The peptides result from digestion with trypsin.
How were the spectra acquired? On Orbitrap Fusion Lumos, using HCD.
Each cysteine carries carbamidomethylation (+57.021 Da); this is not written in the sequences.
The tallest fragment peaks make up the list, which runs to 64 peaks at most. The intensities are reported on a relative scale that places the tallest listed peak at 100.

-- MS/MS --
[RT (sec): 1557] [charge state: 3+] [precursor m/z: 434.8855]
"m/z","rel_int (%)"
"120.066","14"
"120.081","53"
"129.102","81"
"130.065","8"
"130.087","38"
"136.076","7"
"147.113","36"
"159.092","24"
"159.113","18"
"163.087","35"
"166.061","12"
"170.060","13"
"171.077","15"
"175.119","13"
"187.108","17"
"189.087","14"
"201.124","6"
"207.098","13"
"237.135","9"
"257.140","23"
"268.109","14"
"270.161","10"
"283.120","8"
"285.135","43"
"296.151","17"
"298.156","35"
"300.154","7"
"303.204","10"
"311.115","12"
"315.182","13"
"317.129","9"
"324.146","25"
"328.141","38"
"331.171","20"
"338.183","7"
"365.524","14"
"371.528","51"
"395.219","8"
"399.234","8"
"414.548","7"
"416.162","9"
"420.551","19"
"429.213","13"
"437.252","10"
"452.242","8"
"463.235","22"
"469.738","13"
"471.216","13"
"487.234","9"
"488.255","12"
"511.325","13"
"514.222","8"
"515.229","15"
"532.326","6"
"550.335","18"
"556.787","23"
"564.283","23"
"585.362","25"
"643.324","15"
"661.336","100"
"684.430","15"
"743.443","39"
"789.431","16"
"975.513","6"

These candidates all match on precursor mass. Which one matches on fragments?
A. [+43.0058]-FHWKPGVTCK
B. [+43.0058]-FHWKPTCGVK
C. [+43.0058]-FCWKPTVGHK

Answer: B

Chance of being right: 0.85
Annotation:
147.113	y1
303.204	y3
463.235	y4
564.283	y5
661.336	y6
331.171	y6^2+
789.431	y7
395.219	y7^2+
975.513	y8
488.255	y8^2+
556.787	y9^2+
371.528	y9^3+
328.141	b2
514.222	b3
129.102	y1-18
130.087	y1-17
643.324	y6-18
163.087	a1
429.213	prec-17^3+
317.129	int. CGV
416.162	int. PTCG
452.242	int. HWK
487.234	int. KPTC
515.229	int. PTCGV
120.081	imm. F
159.092	imm. W